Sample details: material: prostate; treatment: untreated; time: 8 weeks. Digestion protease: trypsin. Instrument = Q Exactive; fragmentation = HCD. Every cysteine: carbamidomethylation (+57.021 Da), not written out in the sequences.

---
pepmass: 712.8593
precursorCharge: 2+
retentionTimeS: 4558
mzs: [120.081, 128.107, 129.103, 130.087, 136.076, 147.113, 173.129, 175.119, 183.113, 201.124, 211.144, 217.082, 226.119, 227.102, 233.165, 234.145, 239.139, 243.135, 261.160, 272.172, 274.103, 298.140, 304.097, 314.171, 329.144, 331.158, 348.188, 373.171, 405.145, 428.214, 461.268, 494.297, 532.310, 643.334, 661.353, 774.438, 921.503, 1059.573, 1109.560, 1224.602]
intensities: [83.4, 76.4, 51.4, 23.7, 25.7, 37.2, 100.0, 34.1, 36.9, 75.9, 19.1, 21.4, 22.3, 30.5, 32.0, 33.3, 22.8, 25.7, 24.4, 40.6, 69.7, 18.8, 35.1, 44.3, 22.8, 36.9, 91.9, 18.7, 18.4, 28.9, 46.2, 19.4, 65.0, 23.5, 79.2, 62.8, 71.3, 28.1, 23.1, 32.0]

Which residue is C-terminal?
Lysine [K].

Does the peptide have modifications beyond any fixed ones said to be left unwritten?
None to report.

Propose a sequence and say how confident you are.
VTDGMFLEALNSK [secure]

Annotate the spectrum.
Imm-F 120.081, y1-H2O 129.103, y1-NH3 130.087, y1 147.113, a2 173.129, b2-H2O 183.113, b2 201.124, internal TD 217.082, internal FL-CO 233.165, y2 234.145, internal LE 243.135, internal FL 261.160, internal TDG 274.103, b3-H2O 298.140, internal DGM 304.097, internal LEA 314.171, y3-NH3 331.158, y3 348.188, b4 373.171, internal TDGM 405.145, internal EALN 428.214, y4 461.268, y5 532.310, y6-H2O 643.334, y6 661.353, y7 774.438, y8 921.503, y10 1109.560, y11 1224.602

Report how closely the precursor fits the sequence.
Calculated m/z: 712.8581; error: +1.6 ppm.